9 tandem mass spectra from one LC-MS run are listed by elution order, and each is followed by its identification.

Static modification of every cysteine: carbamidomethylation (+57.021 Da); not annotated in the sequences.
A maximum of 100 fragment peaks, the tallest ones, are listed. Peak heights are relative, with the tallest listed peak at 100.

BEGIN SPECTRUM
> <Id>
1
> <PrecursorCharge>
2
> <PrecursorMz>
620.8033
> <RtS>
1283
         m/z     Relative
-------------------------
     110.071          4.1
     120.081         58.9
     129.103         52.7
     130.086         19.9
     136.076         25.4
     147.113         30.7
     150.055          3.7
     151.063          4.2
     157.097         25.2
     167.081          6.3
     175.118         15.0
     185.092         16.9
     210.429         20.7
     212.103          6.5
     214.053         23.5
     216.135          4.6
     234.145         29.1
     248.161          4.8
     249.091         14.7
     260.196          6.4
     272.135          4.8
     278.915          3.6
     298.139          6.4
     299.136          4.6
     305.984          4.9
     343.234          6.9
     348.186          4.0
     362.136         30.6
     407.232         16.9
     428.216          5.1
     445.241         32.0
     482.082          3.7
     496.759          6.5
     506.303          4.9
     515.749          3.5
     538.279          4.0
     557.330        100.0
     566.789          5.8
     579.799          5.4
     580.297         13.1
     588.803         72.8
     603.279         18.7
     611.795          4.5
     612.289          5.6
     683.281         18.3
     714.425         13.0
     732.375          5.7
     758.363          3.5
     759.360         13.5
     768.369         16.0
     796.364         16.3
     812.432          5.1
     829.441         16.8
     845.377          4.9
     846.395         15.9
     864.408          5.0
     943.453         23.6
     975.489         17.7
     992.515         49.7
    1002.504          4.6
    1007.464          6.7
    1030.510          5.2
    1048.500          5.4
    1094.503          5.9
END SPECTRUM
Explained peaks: y1-H2O = 129.10, y1-NH3 = 130.09, immonium Y = 136.08, y1 = 147.11, b2-CH4SO = 185.09, y2-H2O = 216.14, y2 = 234.15, b2 = 249.09, int. PNS = 299.14, y3 = 348.19, y4-NH3 = 428.22, y4 = 445.24, y8++ = 496.76, p-CH4SO++ = 588.80, p-H2O++ = 611.80, p-NH3++ = 612.29, b5 = 683.28, y6 = 714.43, a6 = 768.37, b6 = 796.36, y7-NH3 = 812.43, y7 = 829.44, y8-NH3 = 975.49, y8 = 992.52, b8 = 1007.46, b9 = 1094.50
Rank 1: TM(+15.99)YDRIPNSK (confidence 99%)
Elemental formula: C52H85N15O18S | Monoisotopic mass: 1239.5918 Da | Intensity explained: 50% | Stretches of unproven order: T1-M2

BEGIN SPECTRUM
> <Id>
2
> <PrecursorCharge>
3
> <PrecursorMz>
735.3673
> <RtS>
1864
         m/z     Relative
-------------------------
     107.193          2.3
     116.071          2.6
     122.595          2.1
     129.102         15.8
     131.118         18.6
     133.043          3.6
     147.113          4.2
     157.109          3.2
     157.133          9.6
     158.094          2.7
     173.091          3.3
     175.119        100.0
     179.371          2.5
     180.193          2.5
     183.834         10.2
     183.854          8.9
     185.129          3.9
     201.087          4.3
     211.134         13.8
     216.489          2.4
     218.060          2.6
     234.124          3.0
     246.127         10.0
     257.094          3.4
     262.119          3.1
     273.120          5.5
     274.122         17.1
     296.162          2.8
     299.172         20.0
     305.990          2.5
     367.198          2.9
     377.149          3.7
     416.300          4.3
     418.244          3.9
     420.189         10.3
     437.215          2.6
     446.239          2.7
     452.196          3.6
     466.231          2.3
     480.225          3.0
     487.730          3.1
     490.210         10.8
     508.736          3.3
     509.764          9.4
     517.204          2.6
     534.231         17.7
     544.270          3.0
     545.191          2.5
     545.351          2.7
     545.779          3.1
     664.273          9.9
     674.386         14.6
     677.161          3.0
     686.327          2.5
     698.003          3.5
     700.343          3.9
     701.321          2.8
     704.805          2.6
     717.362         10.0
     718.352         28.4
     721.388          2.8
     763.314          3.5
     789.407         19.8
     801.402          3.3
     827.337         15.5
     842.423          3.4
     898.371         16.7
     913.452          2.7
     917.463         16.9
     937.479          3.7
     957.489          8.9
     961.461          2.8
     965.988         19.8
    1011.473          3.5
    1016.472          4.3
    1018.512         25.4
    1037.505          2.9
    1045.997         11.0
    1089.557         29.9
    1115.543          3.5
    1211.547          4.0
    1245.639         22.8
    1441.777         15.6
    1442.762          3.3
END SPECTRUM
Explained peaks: y1-H2O = 129.10, immonium C(cam) = 133.04, y1 = 147.11, a2 = 246.13, b2 = 274.12, y3 = 416.30, b9++ = 480.23, b10++ = 508.74, y8++ = 509.76, y4 = 545.35, y5 = 674.39, y13++ = 721.39, b7 = 763.31, y6 = 789.41, y14++ = 801.40, y7 = 917.46, y17++ = 937.48, y18-NH3++ = 957.49, y18++ = 965.99, b10 = 1016.47, y8 = 1018.51, y19-NH3++ = 1037.51, y19++ = 1046.00, y9 = 1089.56, b11 = 1115.54, y11 = 1245.64, y13 = 1441.78
Rank 1: ICGSGKCPVGVATQDEELRK (confidence 99%)
Elemental formula: C90H154N28O32S2 | Monoisotopic mass: 2203.0725 Da | Intensity explained: 40% | Stretches of unproven order: S4-K6, P8-V9, L18-R19

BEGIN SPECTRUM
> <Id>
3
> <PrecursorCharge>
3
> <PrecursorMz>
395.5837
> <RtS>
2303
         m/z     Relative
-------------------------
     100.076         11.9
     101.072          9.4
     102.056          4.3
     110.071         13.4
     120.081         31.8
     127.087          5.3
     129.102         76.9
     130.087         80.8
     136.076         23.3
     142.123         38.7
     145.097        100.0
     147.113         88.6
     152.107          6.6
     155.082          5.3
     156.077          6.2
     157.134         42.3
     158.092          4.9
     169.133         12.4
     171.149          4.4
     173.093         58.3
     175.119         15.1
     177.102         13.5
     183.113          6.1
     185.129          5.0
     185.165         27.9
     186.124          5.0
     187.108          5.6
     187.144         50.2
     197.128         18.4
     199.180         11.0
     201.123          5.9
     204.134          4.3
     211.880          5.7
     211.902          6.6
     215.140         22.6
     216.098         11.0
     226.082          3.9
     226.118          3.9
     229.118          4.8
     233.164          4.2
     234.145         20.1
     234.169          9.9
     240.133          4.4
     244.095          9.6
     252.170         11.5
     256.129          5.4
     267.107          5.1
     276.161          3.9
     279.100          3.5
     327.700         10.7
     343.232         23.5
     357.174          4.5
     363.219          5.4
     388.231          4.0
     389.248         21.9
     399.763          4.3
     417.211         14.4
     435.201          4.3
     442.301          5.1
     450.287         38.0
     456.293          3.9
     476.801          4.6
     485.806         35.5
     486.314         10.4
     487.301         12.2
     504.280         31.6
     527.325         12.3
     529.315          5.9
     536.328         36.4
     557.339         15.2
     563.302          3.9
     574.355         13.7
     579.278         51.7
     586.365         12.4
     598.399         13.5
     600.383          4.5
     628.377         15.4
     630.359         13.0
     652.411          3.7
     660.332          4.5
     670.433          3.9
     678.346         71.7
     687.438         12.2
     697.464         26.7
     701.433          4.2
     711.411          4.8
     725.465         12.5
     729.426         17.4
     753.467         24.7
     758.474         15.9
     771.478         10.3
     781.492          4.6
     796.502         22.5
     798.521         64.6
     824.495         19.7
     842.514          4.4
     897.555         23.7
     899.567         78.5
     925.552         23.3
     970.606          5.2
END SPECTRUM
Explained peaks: y1-H2O = 129.10, y1-NH3 = 130.09, y1 = 147.11, a2 = 187.14, b2-H2O = 197.13, b2 = 215.14, y3 = 343.23, b7-H2O++ = 363.22, y7++ = 399.76, y4 = 442.30, y8++ = 450.29, int. TVRV = 456.29, y9-H2O++ = 476.80, y9++ = 485.81, y10-H2O++ = 527.33, y10++ = 536.33, y5 = 598.40, y6 = 697.46, y7-NH3 = 781.49, y7 = 798.52, b8-H2O = 824.50, b8 = 842.51, y8 = 899.57, y9 = 970.61
Rank 1: ITATTVRVPVK (confidence 99%)
Elemental formula: C53H97N15O15 | Monoisotopic mass: 1183.7289 Da | Intensity explained: 40% | Stretches of unproven order: P9-V10

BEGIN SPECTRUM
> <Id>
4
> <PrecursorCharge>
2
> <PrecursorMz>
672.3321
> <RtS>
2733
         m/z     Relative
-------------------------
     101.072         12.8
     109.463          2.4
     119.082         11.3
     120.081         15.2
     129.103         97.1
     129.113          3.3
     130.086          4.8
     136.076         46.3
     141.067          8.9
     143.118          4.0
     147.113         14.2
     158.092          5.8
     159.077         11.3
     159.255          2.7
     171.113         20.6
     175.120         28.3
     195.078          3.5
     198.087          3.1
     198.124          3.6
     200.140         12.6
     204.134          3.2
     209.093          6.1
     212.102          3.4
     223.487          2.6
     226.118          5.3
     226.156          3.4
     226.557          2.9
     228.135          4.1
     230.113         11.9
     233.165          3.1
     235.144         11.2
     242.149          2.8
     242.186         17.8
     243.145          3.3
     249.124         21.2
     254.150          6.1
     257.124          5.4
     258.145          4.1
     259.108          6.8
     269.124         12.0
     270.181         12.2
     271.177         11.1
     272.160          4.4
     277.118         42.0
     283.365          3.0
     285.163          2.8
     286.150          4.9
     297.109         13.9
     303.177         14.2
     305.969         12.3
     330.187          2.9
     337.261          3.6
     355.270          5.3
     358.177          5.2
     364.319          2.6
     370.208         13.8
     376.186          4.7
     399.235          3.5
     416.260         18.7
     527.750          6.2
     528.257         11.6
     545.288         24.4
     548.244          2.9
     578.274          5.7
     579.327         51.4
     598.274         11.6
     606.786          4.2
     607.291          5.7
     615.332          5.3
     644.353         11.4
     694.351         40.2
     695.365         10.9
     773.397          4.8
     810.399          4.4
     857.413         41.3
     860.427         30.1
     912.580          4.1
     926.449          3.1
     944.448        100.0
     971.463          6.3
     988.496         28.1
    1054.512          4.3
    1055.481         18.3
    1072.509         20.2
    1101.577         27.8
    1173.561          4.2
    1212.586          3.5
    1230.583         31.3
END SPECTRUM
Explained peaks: immonium Q = 101.07, immonium R = 129.11, immonium Y = 136.08, int. GT-H2O = 141.07, a2 = 143.12, y1-NH3 = 158.09, int. GT = 159.08, b2 = 171.11, y1 = 175.12, int. TQ-H2O = 212.10, int. TQ = 230.11, int. LQ = 242.15, b3-H2O = 254.15, b3 = 272.16, y2-NH3 = 286.15, y2 = 303.18, y3-NH3 = 399.24, y3 = 416.26, y8-H2O++ = 527.75, y9-H2O++ = 578.27, y4 = 579.33, y10-H2O++ = 606.79, y10-H2O++ 13C = 607.29, y5 = 694.35, y6 = 857.41, y7-H2O = 926.45, y7 = 944.45, y8-H2O = 1054.51, y8-NH3 = 1055.48, y8 = 1072.51, y9 = 1173.56, y10-H2O = 1212.59, y10 = 1230.58
Rank 1: IGTQSYDYLQR (confidence 99%)
Elemental formula: C59H90N16O20 | Monoisotopic mass: 1342.6517 Da | Intensity explained: 48% | Stretches of unproven order: none

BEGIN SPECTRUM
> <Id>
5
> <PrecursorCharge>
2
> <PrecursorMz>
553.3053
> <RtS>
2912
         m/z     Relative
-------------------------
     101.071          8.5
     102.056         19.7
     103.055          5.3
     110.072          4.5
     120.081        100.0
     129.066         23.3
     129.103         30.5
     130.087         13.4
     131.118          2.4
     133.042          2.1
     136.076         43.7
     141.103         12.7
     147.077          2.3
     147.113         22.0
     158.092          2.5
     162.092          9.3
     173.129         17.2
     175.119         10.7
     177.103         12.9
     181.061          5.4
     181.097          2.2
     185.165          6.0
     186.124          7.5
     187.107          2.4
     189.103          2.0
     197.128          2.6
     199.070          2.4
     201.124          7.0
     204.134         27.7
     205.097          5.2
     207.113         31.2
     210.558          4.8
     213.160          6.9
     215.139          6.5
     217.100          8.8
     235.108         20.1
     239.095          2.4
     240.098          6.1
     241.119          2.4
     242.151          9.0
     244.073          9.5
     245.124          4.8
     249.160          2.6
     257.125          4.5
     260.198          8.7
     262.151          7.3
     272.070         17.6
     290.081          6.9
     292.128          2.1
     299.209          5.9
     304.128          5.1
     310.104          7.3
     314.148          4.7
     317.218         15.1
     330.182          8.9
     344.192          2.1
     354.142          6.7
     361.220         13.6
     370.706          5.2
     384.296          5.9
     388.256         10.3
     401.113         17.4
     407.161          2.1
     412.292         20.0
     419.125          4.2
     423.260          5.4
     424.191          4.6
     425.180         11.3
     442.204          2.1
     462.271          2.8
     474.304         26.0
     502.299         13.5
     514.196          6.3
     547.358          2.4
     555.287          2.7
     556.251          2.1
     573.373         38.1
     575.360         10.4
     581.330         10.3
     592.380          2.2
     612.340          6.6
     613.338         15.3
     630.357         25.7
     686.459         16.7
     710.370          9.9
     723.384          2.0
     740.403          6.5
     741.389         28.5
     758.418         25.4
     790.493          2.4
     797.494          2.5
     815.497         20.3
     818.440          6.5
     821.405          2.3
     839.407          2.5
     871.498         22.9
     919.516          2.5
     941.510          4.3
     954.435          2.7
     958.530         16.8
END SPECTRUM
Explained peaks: immonium Q = 101.07, immonium F = 120.08, y1-H2O = 129.10, y1-NH3 = 130.09, y1 = 147.11, y2-NH3 = 187.11, y2 = 204.13, a2 = 207.11, b2-H2O = 217.10, b2 = 235.11, int. ALG = 242.15, int. QNA = 314.15, y3 = 317.22, b3-H2O = 330.18, y4 = 388.26, int. QQNA = 442.20, y5 = 502.30, y6 = 630.36, y7-NH3 = 741.39, y7 = 758.42, y8 = 871.50, y9-NH3 = 941.51, y9 = 958.53
Rank 1: FSLQQNALGK (confidence 99%)
Elemental formula: C49H80N14O15 | Monoisotopic mass: 1104.5928 Da | Intensity explained: 42% | Stretches of unproven order: none
Further peaks fit a co-eluting peptide: KGLIYQDEEGTYLK, 3+, precursor 552.95. Ions: b2 = 186.12, y2 = 260.20, b3 = 299.21, b4 = 412.29, y3 = 423.26, y5 = 581.33, y6 = 710.37, b7 = 818.44

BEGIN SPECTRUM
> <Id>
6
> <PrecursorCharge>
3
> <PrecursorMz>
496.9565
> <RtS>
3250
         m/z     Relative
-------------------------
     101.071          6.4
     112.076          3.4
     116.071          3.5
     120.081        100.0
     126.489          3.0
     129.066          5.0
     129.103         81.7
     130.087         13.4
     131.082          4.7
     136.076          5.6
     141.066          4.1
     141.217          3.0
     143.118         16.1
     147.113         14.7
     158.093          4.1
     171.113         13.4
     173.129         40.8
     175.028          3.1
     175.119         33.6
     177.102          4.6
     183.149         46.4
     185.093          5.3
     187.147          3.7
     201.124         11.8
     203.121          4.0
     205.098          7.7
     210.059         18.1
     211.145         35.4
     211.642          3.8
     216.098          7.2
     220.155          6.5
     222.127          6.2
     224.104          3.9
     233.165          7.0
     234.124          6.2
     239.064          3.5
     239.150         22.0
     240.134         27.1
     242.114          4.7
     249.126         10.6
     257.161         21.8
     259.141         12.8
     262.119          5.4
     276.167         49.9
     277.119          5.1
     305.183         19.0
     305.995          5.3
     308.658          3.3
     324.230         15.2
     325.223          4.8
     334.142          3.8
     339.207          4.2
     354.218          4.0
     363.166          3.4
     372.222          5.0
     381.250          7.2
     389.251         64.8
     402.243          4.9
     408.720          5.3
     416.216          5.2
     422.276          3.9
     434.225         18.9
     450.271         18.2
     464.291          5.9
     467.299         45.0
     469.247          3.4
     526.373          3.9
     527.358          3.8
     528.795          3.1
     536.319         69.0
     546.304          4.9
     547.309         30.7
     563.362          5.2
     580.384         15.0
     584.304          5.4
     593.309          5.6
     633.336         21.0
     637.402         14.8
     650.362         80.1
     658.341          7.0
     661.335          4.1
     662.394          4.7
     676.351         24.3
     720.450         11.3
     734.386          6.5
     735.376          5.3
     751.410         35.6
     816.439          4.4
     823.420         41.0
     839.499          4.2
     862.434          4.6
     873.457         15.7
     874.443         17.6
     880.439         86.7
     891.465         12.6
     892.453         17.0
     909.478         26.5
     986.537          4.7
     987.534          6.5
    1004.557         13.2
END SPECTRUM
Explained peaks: immonium Q = 101.07, b2-H2O++ = 120.08, int. IG-CO = 143.12, y1-NH3 = 158.09, int. IG = 171.11, y1 = 175.12, int. PI-CO = 183.15, int. PI = 211.15, int. TN = 216.10, int. NF-CO = 234.12, b2-H2O = 239.15, b2-NH3 = 240.13, b2 = 257.16, y2-NH3 = 259.14, int. NF = 262.12, y2 = 276.17, int. PII = 324.23, b3 = 354.22, int. TNF = 363.17, y3-NH3 = 372.22, int. PIIG = 381.25, y3 = 389.25, b4-NH3 = 450.27, b4 = 467.30, y4 = 536.32, b5 = 580.38, y5-NH3 = 633.34, b6 = 637.40, y5 = 650.36, y6-NH3 = 734.39, y6 = 751.41, b8 = 839.50, y8-H2O = 891.47, y8-NH3 = 892.45, y8 = 909.48, y9-H2O = 1004.56
Rank 1: KQPIIGTTNFITR (confidence 99%)
Elemental formula: C67H113N19O19 | Monoisotopic mass: 1487.8460 Da | Intensity explained: 57% | Stretches of unproven order: K1-Q2

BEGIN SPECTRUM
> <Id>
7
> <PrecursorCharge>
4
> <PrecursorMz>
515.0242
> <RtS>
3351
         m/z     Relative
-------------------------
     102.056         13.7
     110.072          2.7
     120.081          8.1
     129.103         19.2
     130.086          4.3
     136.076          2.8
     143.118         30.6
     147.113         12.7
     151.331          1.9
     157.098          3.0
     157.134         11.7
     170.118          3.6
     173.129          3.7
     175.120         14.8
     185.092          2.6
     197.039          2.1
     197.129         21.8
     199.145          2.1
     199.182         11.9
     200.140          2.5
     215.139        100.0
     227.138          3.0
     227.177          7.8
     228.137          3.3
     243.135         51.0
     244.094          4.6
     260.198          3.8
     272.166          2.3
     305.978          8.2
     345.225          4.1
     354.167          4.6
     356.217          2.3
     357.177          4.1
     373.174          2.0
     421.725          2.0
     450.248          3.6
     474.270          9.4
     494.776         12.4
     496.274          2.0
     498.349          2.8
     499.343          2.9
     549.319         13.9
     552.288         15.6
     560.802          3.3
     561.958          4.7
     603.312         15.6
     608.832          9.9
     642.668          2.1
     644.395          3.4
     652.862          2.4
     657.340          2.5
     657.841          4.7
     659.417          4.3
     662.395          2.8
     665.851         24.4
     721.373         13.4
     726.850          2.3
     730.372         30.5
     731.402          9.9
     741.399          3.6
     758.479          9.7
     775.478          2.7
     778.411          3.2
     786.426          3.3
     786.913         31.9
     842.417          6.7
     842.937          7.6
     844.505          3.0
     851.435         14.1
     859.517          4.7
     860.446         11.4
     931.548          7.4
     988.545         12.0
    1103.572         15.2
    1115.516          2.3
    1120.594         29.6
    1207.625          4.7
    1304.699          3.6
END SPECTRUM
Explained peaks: immonium E = 102.06, y1 = 175.12, int. NI-CO = 200.14, a2 = 215.14, int. NI = 228.14, b2 = 243.14, int. EN = 244.09, y3 = 345.23, b3 = 356.22, int. IEN = 357.18, int. DKE = 373.17, y7-H2O++ = 421.73, y4 = 474.27, y8++ = 494.78, y9++ = 552.29, y5 = 603.31, y10++ = 608.83, y11-NH3++ = 657.34, y11++ = 665.85, y12-H2O++ = 721.37, y12++ = 730.37, y6 = 731.40, y13-NH3++ = 778.41, y13++ = 786.91, y14++ = 851.44, y7 = 860.45, y8 = 988.55, y9 = 1103.57
Rank 1: LELEIENIDKEKEEAVR (confidence 99%)
Elemental formula: C88H149N23O33 | Monoisotopic mass: 2056.0688 Da | Intensity explained: 58% | Stretches of unproven order: L1-E2, A15-V16

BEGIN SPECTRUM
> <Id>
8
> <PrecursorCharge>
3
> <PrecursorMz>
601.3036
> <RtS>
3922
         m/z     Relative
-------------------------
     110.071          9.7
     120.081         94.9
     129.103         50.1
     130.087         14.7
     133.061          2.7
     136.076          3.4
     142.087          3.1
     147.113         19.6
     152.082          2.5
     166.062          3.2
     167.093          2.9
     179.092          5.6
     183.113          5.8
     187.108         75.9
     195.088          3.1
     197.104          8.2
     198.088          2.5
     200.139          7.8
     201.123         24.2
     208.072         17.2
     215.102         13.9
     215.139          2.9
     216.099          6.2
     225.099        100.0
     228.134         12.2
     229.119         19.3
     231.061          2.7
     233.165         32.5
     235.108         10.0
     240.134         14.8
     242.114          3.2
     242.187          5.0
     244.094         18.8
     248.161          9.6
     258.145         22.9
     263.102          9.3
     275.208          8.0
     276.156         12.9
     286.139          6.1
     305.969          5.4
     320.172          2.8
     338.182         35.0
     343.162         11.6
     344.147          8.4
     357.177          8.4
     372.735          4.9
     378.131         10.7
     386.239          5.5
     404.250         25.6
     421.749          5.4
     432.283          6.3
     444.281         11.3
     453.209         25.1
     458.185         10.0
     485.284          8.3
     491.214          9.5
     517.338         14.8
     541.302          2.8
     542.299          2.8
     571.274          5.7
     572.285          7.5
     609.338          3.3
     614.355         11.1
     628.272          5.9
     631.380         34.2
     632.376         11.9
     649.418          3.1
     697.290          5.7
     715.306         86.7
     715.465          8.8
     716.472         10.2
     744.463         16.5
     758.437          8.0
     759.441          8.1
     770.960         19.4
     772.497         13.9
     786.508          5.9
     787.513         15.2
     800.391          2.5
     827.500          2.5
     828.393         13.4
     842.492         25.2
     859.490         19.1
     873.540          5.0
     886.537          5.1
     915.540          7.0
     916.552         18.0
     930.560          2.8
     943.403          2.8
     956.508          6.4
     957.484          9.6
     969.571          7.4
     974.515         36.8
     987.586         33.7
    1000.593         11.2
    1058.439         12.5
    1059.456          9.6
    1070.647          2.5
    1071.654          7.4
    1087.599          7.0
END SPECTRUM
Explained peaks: immonium H = 110.07, immonium F = 120.08, y1-H2O = 129.10, y1-NH3 = 130.09, y1 = 147.11, a2 = 197.10, int. LN-CO = 200.14, int. ID-CO = 201.12, b2 = 225.10, int. LN = 228.13, int. ID = 229.12, int. DD = 231.06, int. DF-CO = 235.11, int. IK = 242.19, y2-H2O = 258.15, int. DF = 263.10, y2 = 276.16, b3-H2O = 320.17, b3 = 338.18, int. DLN = 343.16, int. DID = 344.15, y6++ = 372.74, int. DFD = 378.13, y3-H2O = 386.24, y3 = 404.25, b4 = 453.21, int. IDFD = 491.21, y4 = 517.34, y5-NH3 = 614.36, y5 = 631.38, b6-H2O = 697.29, b6 = 715.31, y6 = 744.46, a7 = 800.39, b7 = 828.39, y7 = 859.49, y8-H2O = 956.51, y8-NH3 = 957.48, y8 = 974.52, b9 = 1058.44, y9 = 1087.60
Rank 1: SHIDFDIDDLNIKEK (confidence 99%)
Elemental formula: C79H124N20O28 | Monoisotopic mass: 1800.8894 Da | Intensity explained: 59% | Stretches of unproven order: S1-H2, F5-D6
Further peaks fit a co-eluting peptide: DVGGTGLGLAITK, 2+, precursor 601.34. Ions: b2 = 215.10, y2 = 248.16, y4 = 432.28, y8 = 772.50, y9 = 873.54, y10 = 930.56, y11 = 987.59

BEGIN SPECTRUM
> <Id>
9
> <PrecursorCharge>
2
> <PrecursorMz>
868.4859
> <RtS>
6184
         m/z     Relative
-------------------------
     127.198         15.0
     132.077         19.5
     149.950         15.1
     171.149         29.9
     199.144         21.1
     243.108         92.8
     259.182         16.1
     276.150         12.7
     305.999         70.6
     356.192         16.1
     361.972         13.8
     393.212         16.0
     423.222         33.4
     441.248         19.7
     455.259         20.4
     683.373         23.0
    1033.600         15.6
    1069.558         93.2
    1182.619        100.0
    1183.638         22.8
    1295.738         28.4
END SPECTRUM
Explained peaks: a2 = 171.15, b2 = 199.14, int. NQ = 243.11, int. NQL = 356.19, y3 = 423.22, b4 = 441.25, int. VNQL = 455.26, y5 = 683.37, y9 = 1069.56, y10 = 1182.62, b11-NH3 = 1183.64, y11 = 1295.74
Rank 1: VVNQLISGIEFLFEK (confidence 90%)
Elemental formula: C82H130N18O23 | Monoisotopic mass: 1734.9556 Da | Intensity explained: 72% | Stretches of unproven order: N3-Q4, S7-E10, F11-L12, F13-K15

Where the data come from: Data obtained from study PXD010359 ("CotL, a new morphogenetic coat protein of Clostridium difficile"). The sample comes from Clostridioides difficile 630. Spore protein pellets in 8 M urea/100 mM NH4HCO3, sonicated, reduced (TCEP), alkylated (iodoacetamide), digested with Lys-C then trypsin, C18 desalted; nLC-1000 coupled to Q Exactive HF, DDA. The digestion used trypsin. Instrument and fragmentation method: Q Exactive HF, HCD.